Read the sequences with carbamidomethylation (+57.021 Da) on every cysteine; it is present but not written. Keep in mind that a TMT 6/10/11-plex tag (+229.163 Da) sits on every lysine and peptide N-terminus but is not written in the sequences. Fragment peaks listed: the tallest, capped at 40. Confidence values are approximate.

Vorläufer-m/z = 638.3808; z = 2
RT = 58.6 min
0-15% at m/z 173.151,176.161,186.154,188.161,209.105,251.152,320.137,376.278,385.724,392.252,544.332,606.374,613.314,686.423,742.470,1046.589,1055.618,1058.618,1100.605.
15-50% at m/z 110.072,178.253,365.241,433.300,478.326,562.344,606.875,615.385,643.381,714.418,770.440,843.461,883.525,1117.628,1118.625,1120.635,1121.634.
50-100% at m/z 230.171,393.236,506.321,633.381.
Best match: YLHAEGK
ID confidence: firm
Formula: C53[13C]8H96N12[15N]2O15 | Precursor error: +6.4 ppm | Share of listed intensity explained: 70% | Bonds covered: 6 of 6 | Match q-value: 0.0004 | Protein: FHA domain containing protein (Dhaf_3849, B8FS77) | Measured neutral mass: 1274.747 Da
Identified fragments: imm. H 110.072; int. HA 209.105; whole tag 230.171; int. LH 251.152; a1 365.241; y1 376.278; y5^2 385.724; b1 393.236; y2 433.300; a2 478.326; b2 506.321; y3-18 544.332; y3 562.344; a3 615.385; y4 633.381; b3 643.381; a4 686.423; b4 714.418; y5 770.440; b5 843.461; y6 883.525

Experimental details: The sample originates from Desulfitobacterium hafniense DCB-2. Sample conditions: strain: DCB-2; material: cells; extract: OFF-Gel peptide fraction; fraction: 09. Enzyme: trypsin. The instrument in this experiment was Orbitrap Fusion Lumos; ions were fragmented by HCD.